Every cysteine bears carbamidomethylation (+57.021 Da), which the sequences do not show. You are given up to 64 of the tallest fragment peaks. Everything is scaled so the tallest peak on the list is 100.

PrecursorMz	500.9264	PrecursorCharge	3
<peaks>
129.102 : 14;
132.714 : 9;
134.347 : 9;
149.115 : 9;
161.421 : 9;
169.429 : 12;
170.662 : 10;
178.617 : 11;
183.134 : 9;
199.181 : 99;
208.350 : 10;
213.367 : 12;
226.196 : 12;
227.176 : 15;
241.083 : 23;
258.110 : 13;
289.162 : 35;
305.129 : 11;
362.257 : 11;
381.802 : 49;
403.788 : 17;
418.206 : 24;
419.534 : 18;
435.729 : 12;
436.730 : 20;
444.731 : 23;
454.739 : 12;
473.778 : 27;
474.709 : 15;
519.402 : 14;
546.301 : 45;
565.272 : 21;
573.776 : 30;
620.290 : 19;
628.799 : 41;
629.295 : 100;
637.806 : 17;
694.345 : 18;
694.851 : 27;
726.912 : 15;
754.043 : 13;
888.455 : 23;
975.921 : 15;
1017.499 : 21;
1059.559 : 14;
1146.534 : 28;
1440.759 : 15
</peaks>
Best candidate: ILQEEENVKENR [99%]
Theoretical neutral mass: 1499.7580 Da | Precursor error: -0.4 ppm | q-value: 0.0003 | Neutral mass: 1499.757 Da | Order taken from the database: E6-V8, N11-R12
Peak assignments: 289.16 = y2; 418.21 = y3; 546.30 = y4; 888.46 = y7; 444.73 = y7^2+; 1017.50 = y8; 1146.53 = y9; 573.78 = y9^2+; 637.81 = y10^2+; 694.35 = y11^2+; 227.18 = b2; 435.73 = y7-18^2+; 628.80 = y10-18^2+; 629.30 = y10-17^2+; 199.18 = a2; 258.11 = internal QE; 694.85 = y11^2+ iso1

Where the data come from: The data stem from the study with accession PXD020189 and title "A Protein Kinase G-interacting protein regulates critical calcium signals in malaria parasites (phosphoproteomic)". The sample was obtained from Plasmodium berghei ANKA. The study examines how the cGMP-dependent protein kinase PKG controls calcium signals in malaria parasites through its partner protein ICM1. Phosphoproteomic analysis in Plasmodium berghei gametocytes maps a densely phosphorylated ICM1 region whose phosphorylation depends on PKG activity. Experimental condition: strain: ANKA. For digestion, trypsin was used. Instrument: Orbitrap Fusion Lumos.